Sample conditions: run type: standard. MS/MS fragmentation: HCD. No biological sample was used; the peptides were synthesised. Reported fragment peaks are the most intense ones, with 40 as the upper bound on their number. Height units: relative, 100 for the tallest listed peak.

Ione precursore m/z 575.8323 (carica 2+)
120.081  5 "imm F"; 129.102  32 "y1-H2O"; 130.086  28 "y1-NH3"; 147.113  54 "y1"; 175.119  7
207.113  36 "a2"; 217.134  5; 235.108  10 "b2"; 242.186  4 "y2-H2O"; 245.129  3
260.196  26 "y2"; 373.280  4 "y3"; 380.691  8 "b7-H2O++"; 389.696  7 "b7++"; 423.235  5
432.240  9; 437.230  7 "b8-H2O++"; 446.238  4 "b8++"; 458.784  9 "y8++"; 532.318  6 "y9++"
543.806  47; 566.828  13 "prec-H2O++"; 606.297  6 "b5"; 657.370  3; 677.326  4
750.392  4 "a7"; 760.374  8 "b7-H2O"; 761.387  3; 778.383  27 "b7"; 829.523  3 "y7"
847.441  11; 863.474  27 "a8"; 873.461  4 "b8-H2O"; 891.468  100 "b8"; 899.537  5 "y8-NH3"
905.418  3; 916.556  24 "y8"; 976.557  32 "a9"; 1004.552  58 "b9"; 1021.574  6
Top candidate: SFSQRATLIK [0.99]
Modifications: none | Elemental formula: C51H87N15O15 | Monoisotopic mass: 1149.6506 Da | Matched intensity: 84% | Cleavages seen: 7 of 9 | Neutral mass: 1149.650 Da